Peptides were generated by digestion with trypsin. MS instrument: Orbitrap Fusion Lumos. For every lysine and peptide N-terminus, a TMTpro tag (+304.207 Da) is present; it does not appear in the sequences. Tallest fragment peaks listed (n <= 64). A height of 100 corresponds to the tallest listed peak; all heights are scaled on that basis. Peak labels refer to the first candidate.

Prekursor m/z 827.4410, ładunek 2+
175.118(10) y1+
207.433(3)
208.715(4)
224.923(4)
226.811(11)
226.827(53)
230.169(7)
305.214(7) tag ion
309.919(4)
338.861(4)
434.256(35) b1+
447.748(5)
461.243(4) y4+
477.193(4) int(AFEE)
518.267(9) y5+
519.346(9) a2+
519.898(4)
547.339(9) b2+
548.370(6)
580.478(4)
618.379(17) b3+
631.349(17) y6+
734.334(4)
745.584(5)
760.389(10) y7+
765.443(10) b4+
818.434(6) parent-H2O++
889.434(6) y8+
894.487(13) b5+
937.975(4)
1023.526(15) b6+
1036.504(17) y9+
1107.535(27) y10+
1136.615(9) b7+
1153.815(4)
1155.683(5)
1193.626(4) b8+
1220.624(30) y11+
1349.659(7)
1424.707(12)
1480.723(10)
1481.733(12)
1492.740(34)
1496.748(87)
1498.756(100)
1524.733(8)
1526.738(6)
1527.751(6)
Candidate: EIAFEELGSQAR
Confidence in the match: 0.99
Precursor mass error: -1.2 ppm | Matched intensity: 40% | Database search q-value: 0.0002 | Precursor neutral mass: 1652.867 Da | Residues whose order the peaks leave open: S9-A11